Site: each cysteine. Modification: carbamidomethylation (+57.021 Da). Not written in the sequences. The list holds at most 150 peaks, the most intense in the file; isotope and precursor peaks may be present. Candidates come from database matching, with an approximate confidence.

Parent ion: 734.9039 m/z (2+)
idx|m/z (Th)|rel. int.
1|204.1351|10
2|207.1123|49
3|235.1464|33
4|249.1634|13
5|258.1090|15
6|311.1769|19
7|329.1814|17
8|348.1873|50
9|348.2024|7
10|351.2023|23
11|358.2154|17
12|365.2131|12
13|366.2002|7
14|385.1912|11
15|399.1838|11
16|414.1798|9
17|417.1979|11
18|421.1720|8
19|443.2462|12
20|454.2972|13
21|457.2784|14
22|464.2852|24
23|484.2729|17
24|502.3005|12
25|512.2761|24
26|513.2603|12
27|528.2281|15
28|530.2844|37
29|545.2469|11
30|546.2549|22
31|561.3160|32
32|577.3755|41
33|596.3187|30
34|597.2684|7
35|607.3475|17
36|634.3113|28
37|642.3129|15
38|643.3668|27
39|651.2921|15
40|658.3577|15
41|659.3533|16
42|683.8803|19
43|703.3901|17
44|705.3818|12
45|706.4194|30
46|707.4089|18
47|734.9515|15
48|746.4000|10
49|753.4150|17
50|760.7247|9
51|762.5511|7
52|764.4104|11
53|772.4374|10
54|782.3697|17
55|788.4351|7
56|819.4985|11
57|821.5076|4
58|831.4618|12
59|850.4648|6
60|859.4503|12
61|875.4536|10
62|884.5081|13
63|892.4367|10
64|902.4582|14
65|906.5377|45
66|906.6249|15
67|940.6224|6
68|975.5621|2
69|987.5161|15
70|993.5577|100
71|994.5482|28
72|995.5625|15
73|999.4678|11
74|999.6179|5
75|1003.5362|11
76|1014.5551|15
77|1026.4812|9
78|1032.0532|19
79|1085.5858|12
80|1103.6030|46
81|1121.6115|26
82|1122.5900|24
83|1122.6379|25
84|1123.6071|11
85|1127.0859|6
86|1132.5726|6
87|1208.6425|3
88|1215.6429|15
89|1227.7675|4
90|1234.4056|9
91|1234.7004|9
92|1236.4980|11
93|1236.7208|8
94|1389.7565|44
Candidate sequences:
1. SFIQSSLELLFGK (99%)
Modified residues: none | Chemical formula: C69H109N15O20 | Precursor error: -2.8 ppm | Bond coverage: 10 of 12 | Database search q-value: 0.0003 | Neutral mass: 1467.793 Da
Fragment annotation: y2 at 204.14, a2 at 207.11, int. IQS at 329.18, b3 at 348.19, y3 at 351.20, int. SSLE at 417.20, int. SLEL at 443.25, y4 at 464.29, b5-NH3 at 546.25, y10²⁺ at 561.32, y5 at 577.38, y6 at 706.42, y7 at 819.50, b8 at 892.44, y8 at 906.54, y9-H2O at 975.56, b9-H2O at 987.52, y9 at 993.56, y10-H2O at 1103.60, y10 at 1121.61, y11 at 1234.70

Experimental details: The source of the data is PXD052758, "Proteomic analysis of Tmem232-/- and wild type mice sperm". The origin of the sample is Mus musculus. Sample details: material: sperm from caudal epididymis; time: 8 weeks old; multiplexed genotypes: Tmem232 knockout and wild type. The peptides come from proteins digested with trypsin. These spectra were measured on timsTOF Pro. Peaks come from MaxQuant's processed lists, in which most multiply charged fragments are given as 1+.